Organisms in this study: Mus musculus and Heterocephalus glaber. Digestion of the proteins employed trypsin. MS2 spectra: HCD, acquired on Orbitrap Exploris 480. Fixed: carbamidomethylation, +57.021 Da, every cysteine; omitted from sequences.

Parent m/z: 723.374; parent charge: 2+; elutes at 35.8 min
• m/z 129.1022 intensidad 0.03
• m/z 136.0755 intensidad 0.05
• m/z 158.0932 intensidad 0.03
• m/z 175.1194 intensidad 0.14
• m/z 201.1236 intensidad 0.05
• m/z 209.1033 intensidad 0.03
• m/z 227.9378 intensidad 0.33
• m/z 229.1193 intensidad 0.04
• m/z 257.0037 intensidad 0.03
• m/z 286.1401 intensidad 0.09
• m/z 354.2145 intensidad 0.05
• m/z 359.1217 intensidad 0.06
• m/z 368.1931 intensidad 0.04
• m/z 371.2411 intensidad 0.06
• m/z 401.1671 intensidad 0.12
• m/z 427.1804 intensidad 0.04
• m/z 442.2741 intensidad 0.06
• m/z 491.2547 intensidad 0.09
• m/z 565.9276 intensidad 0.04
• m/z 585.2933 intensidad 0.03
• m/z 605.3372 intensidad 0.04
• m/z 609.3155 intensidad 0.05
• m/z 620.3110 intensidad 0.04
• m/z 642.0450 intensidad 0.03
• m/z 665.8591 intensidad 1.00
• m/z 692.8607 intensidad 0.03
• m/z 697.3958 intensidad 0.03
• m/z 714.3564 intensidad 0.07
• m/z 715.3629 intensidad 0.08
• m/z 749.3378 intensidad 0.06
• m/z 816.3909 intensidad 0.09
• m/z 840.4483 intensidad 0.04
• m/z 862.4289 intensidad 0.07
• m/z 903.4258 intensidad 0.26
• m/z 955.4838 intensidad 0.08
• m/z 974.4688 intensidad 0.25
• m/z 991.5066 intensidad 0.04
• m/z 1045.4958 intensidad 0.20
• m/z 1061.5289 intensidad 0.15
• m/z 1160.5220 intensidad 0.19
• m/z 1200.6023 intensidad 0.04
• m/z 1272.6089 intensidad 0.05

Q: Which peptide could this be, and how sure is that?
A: DLRAQLEEASSAR
Est. probability: 0.99

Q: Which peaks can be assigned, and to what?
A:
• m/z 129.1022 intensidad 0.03 [unknown]
• m/z 136.0755 intensidad 0.05 [unknown]
• m/z 158.0932 intensidad 0.03 [y1-NH3]
• m/z 175.1194 intensidad 0.14 [y1]
• m/z 201.1236 intensidad 0.05 [a2]
• m/z 209.1033 intensidad 0.03 [unknown]
• m/z 227.9378 intensidad 0.33 [unknown]
• m/z 229.1193 intensidad 0.04 [b2]
• m/z 257.0037 intensidad 0.03 [unknown]
• m/z 286.1401 intensidad 0.09 [unknown]
• m/z 354.2145 intensidad 0.05 [unknown]
• m/z 359.1217 intensidad 0.06 [unknown]
• m/z 368.1931 intensidad 0.04 [b3-NH3]
• m/z 371.2411 intensidad 0.06 [unknown]
• m/z 401.1671 intensidad 0.12 [unknown]
• m/z 427.1804 intensidad 0.04 [unknown]
• m/z 442.2741 intensidad 0.06 [unknown]
• m/z 491.2547 intensidad 0.09 [y5]
• m/z 565.9276 intensidad 0.04 [unknown]
• m/z 585.2933 intensidad 0.03 [unknown]
• m/z 605.3372 intensidad 0.04 [unknown]
• m/z 609.3155 intensidad 0.05 [y11^2]
• m/z 620.3110 intensidad 0.04 [y6]
• m/z 642.0450 intensidad 0.03 [unknown]
• m/z 665.8591 intensidad 1.00 [y12^2]
• m/z 692.8607 intensidad 0.03 [unknown]
• m/z 697.3958 intensidad 0.03 [b6]
• m/z 714.3564 intensidad 0.07 [prec-H2O^2]
• m/z 715.3629 intensidad 0.08 [unknown]
• m/z 749.3378 intensidad 0.06 [y7]
• m/z 816.3909 intensidad 0.09 [unknown]
• m/z 840.4483 intensidad 0.04 [unknown]
• m/z 862.4289 intensidad 0.07 [y8]
• m/z 903.4258 intensidad 0.26 [unknown]
• m/z 955.4838 intensidad 0.08 [b8]
• m/z 974.4688 intensidad 0.25 [unknown]
• m/z 991.5066 intensidad 0.04 [unknown]
• m/z 1045.4958 intensidad 0.20 [unknown]
• m/z 1061.5289 intensidad 0.15 [y10]
• m/z 1160.5220 intensidad 0.19 [unknown]
• m/z 1200.6023 intensidad 0.04 [b11]
• m/z 1272.6089 intensidad 0.05 [unknown]

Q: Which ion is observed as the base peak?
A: mz=665.8591; ion=y12^2; description=the last 12 residues (LRAQLEEASSAR), charge 2+

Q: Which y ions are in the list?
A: y1, y5, y6, y7, y8, y10, y11 and y12.

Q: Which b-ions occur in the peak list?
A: b2, b6, b8 and b11.